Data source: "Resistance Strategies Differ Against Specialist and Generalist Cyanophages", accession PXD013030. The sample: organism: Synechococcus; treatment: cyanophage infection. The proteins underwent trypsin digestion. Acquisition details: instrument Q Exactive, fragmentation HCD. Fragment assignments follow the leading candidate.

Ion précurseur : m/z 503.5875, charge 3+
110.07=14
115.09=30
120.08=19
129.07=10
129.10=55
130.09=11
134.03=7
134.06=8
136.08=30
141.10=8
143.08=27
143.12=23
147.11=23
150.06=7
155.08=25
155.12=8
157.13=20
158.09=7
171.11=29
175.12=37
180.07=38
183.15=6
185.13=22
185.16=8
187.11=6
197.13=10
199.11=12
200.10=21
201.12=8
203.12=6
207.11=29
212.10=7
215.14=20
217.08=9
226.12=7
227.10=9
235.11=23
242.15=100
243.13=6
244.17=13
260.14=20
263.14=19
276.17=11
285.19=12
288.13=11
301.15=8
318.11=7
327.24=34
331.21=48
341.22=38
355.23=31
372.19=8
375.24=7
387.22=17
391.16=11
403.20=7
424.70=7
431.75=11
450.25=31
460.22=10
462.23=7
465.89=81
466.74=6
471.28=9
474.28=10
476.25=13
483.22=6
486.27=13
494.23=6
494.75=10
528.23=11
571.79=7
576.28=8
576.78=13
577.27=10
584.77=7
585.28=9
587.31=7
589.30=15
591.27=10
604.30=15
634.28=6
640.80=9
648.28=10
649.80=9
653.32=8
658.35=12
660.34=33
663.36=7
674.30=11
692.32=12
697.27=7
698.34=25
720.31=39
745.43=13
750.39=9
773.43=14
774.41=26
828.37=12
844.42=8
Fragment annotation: 110.07 = Imm-H, 129.10 = y1-H2O, 130.09 = y1-NH3, 136.08 = Imm-Y, 147.11 = y1, 171.11 = y3 2+, 183.15 = a2, 244.17 = y2, 341.22 = y3, 465.89 = y12 3+, 576.28 = y10-H2O 2+, 576.78 = y10-NH3 2+, 584.77 = b10 2+, 585.28 = y10 2+, 589.30 = y5-NH3, 640.80 = y11-H2O 2+, 649.80 = y11 2+, 663.36 = y6, 698.34 = y12 2+, 750.39 = y7
Assignment: LPQ[Deamidated]QQYSGHQPPK
ID confidence: 0.40
Close rivals: LPQQ[Deamidated]QYSGHQPPK, probability 0.30; LPQQQ[Deamidated]YSGHQPPK, probability 0.25
Positional isomers that this scan does not fully resolve.
Neutral mass: 1507.741 Da